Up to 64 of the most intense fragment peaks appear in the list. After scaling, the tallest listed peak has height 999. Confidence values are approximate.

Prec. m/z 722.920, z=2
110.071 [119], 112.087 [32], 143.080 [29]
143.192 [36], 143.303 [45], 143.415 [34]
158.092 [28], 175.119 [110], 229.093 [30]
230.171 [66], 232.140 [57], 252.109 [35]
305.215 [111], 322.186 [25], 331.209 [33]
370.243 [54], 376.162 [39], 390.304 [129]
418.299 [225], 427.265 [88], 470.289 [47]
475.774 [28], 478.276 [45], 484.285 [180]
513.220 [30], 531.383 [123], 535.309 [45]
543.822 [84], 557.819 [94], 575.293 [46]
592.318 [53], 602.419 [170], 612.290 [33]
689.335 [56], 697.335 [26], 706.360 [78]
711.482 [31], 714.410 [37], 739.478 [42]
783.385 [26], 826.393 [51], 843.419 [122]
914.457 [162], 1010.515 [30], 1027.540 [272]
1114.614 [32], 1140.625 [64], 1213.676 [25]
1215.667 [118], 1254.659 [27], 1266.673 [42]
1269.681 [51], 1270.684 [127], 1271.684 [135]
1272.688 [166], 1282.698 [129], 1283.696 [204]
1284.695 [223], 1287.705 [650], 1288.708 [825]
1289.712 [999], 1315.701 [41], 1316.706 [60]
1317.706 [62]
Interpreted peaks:
m/z 175.119: y1 +R
m/z 232.140: y2 +G
m/z 331.209: y3 +V
m/z 478.276: y4 +F
m/z 592.318: y5 +N
m/z 706.360: y6 +N
m/z 843.419: y7 +H
m/z 914.457: y8 +A
m/z 1027.540: y9 +L
m/z 418.299: b1 +(+304.21)-I
m/z 531.383: b2 +L
m/z 602.419: b3 +A
m/z 739.478: b4 +H
m/z 427.265: b5^2+ +N
m/z 484.285: b6^2+ +N
m/z 557.819: b7^2+ +F
m/z 158.092: y1-NH3
m/z 575.293: y5-NH3
m/z 689.335: y6-NH3
m/z 826.393: y7-NH3
m/z 1010.515: y9-NH3
m/z 475.774: b6-NH3^2+
m/z 390.304: a1
m/z 711.482: a4
m/z 714.410: parent-NH3^2+
m/z 322.186: LAH internal
m/z 376.162: NNF internal
m/z 513.220: HNNF internal
m/z 110.071: imm H
m/z 112.087: imm R-NH3
m/z 305.215: cleaved tag
Likeliest peptide: (+304.21)-ILAHNNFVGR, 0.99
Modifications: a TMTpro tag on the N-terminus
Molecular formula: C59[13C]7H106N18[15N]2O16
Measured neutral mass: 1443.825 Da
Order taken from the database: none

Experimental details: Taxon: Homo sapiens. Experimental condition: material: cells. Digest: trypsin. Tandem mass spectra were obtained by HCD.